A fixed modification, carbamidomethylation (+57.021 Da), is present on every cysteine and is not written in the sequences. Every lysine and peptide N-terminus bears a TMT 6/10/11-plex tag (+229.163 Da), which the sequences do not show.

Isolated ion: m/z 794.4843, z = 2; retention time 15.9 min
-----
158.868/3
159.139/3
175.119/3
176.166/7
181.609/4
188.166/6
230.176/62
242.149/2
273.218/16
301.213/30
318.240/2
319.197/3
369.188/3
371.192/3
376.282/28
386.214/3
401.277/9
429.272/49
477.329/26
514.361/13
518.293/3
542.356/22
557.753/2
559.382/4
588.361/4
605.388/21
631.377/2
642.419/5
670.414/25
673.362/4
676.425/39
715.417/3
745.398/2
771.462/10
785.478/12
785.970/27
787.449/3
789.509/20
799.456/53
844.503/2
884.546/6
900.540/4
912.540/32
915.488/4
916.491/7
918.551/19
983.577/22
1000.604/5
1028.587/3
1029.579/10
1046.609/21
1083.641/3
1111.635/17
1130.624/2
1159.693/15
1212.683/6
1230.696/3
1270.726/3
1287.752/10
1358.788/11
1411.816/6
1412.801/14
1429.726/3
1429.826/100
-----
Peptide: AQLQEIAQTK
Reliability: 0.99
Modifications: only the fixed ones
Theoretical neutral mass: 1586.9398 Da
Intensity explained: 68%
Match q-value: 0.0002
Neutral mass: 1586.954 Da
Order taken from the database: none
What each peak is:
242.149: internal-QL
273.218: a1
301.213: b1
371.192: internal-LQE
376.282: y1
401.277: a2
429.272: b2
477.329: y2
514.361: a3
542.356: b3
588.361: y3-NH3
605.388: y3
642.419: a4
670.414: b4
676.425: y4
771.462: a5
785.478: p-H2O^2
785.970: p-NH3^2
789.509: y5
799.456: b5
884.546: a6
900.540: y6-H2O
912.540: b6
918.551: y6
983.577: b7
1028.587: y7-H2O
1029.579: y7-NH3
1046.609: y7
1083.641: a8
1111.635: b8
1159.693: y8
1212.683: b9
1270.726: y9-NH3
1287.752: y9

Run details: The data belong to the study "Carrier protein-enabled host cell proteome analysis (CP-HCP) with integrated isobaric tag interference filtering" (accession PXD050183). Origin (species): Escherichia coli. Experimental condition: strain: DH5-alpha; material: cell lysate digest; medium: LB broth. The peptides come from proteins digested with trypsin. Run on Orbitrap Fusion, fragmented with HCD.